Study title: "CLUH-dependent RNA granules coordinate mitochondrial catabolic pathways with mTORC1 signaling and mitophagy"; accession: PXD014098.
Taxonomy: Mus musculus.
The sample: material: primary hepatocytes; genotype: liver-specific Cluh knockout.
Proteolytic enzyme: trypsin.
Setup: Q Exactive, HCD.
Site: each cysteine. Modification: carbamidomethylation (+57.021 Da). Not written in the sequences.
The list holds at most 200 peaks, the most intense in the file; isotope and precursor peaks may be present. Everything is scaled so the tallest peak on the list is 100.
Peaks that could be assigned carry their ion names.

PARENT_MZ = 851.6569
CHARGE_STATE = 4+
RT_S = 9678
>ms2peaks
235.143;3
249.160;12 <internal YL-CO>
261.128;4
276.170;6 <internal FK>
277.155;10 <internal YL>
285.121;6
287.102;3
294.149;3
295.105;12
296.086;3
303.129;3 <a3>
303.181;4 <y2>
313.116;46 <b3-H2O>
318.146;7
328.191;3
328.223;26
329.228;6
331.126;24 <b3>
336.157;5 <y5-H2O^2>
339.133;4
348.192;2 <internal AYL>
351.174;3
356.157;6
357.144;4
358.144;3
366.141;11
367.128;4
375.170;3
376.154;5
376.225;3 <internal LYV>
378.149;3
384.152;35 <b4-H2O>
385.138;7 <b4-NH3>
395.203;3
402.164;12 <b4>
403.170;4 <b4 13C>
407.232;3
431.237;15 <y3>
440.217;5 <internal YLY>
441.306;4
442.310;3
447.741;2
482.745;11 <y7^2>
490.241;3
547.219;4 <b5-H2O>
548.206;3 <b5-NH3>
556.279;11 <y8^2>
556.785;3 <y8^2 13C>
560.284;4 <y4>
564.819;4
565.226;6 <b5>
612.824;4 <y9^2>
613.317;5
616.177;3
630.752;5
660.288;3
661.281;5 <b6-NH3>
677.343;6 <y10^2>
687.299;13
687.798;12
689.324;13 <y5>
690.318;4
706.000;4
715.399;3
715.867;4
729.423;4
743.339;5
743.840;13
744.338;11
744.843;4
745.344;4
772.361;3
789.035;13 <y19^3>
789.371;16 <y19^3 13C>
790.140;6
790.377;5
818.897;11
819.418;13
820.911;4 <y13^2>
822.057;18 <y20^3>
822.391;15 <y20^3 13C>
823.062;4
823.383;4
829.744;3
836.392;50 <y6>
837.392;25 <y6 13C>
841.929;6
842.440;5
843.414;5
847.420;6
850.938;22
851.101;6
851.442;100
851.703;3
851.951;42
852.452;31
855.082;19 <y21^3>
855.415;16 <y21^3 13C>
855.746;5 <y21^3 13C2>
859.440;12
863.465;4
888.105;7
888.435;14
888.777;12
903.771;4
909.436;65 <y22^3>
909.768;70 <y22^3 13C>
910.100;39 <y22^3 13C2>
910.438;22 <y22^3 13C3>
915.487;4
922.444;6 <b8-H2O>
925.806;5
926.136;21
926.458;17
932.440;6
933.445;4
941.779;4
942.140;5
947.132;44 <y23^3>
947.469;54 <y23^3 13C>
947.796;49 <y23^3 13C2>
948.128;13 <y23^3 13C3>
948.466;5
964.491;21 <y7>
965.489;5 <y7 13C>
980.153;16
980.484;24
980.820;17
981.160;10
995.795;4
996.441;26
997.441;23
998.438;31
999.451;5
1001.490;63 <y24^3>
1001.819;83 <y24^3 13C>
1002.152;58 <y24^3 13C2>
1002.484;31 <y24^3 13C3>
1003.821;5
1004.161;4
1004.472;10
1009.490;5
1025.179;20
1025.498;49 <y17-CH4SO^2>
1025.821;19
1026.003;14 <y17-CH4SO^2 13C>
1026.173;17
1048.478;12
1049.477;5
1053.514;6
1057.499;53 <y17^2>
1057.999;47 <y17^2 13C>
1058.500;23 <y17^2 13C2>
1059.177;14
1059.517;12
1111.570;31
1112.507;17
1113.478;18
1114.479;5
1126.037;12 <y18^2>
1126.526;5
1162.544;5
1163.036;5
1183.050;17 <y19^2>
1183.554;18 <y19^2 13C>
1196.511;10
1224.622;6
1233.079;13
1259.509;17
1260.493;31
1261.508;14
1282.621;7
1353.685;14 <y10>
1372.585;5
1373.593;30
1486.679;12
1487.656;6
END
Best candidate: DNTAYLYVVNHPNM(ox)DSTVEIFKFEEQQR 0.99
Mods: oxidation on M14
Mass error: +4.6 ppm
Matched intensity: 53%
Cleavages seen: 19 of 27
Organism: Mus musculus
Neutral mass: 3402.598 Da
Order taken from the database: D1-T3, P12-D15, S16-V18, Q27-R28